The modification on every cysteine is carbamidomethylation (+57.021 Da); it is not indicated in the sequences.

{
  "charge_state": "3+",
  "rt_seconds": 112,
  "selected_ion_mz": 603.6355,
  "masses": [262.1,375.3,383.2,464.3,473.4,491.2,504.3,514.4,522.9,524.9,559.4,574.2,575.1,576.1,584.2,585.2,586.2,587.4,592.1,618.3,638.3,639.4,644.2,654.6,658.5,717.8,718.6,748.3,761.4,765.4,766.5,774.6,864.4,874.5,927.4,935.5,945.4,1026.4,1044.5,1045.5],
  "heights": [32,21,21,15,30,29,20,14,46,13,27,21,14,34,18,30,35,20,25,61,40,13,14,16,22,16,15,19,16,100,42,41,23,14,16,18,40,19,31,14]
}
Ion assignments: 262.1 (y2 +SR), 375.3 (y3 +L), 504.3 (y4 +E), 618.3 (y5 +N), 765.4 (y6 +F), 383.2 (y6++), 864.4 (y7 +V), 935.5 (y8 +A), 524.9 (y9++ +L), 574.2 (y10++ +V), 654.6 (y11++ +C), 761.4 (b7), 874.5 (b8 +L), 945.4 (b9 +A), 473.4 (b9++), 1044.5 (b10 +V), 522.9 (b10++), 717.8 (b13++ +FNE), 774.6 (b14++ +L), 927.4 (b9-H2O), 464.3 (b9-H2O++), 644.2 (b6-H2O or b12-H2O++), 766.5 (y6 iso1), 1045.5 (b10 iso1)
Best match: EFGPACVLAVFNELSR (99%)
Mods: only the fixed ones | Monoisotopic mass: 1807.8927 Da | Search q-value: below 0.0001 | Measured neutral mass: 1807.885 Da | Stretches of unproven order: E1-A5, S15-R16

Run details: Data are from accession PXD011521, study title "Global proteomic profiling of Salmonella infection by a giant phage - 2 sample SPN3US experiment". The protease here was trypsin. The instrument used was LTQ Orbitrap Velos. Fragment tolerance: 0.5 m/z.